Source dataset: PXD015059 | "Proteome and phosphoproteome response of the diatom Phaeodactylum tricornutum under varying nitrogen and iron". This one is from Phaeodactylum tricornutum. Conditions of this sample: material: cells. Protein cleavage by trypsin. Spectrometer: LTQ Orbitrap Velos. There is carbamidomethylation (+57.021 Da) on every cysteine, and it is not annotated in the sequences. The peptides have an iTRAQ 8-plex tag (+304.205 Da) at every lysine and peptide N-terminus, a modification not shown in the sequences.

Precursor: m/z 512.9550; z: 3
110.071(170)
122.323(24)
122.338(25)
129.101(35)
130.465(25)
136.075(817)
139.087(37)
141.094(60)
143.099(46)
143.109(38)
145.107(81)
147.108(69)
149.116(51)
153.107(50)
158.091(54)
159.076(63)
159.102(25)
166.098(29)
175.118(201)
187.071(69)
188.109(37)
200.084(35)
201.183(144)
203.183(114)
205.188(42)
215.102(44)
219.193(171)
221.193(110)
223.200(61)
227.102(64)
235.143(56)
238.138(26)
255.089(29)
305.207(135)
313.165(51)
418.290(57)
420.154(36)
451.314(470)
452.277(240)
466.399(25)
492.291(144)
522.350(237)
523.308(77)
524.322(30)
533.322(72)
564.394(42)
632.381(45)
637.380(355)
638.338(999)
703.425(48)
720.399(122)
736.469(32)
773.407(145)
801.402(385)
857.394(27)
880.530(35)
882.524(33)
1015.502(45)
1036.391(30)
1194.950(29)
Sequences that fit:
1. FADYVDAK | 99%
Modified residues: only the fixed ones | Formula: C57[13C]14H109N15[15N]2O20 | Monoisotopic mass: 1535.8445 Da | Mass error: -0.9 ppm | Bond coverage: 7 of 7 | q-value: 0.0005 | Source protein: Uncharacterized protein (PTTT1_LOCUS53828, A0A8J9SY35) | Position in protein: 152-159 | Species: Phaeodactylum tricornutum
Annotation:
638.338	b3
136.075	imm. Y
451.314	y1
801.402	b4
637.380	y3
452.277	b1
522.350	y2
773.407	a4
523.308	b2
187.071	int. AD
159.076	int. AD-CO
1015.502	b6
215.102	int. VD